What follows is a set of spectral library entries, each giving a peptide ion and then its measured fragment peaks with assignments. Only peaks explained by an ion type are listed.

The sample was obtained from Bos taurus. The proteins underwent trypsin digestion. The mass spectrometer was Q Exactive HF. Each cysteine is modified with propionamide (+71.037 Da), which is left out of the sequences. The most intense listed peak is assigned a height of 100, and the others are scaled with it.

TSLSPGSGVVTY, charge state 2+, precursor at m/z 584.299
86.097|77 <imm L/I>
136.076|33 <imm Y>
161.092|10 <a2>
171.076|8 <b2-H2O>
173.129|15 <internal-SL-CO>
182.081|87 <y1>
189.087|24 <b2>
201.123|42 <internal-SL>
226.118|11 <internal-SGV-H2O>
242.112|9 <internal-SPG>
244.129|10 <internal-SGV>
265.118|15 <y2-H2O>
283.129|100 <y2>
284.160|22 <b3-H2O>
299.134|10 <internal-PGSG>
389.200|13 <b4>
398.203|36 <internal-PGSGV>
497.272|22 <internal-PGSGVV>
687.331|9 <b8>
779.393|16 <y8>
786.403|13 <b9>
Confidence: 99%

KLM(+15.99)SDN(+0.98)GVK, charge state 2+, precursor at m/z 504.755
72.081|11 <imm V>
84.081|58 <imm K-NH3>
86.097|7 <imm L/I>
101.108|6 <a1>
129.102|100 <y1-H2O>
130.086|21 <y1-NH3>
147.113|39 <y1>
287.137|7 <b5-H2O++>
303.203|29 <y3>
418.230|9 <y4>
472.757|24 <parent-CH4SO++>
495.750|10 <parent-H2O++>
496.246|10 <parent-NH3++>
591.284|6 <b5>
620.288|10 <y6>
703.325|8 <y7-CH4SO>
706.304|7 <b6>
767.325|5 <y7>
798.405|8 <b8-CH4SO>
816.411|7 <y8-CH4SO>
862.396|6 <b8>
880.398|7 <y8>
Confidence: 99%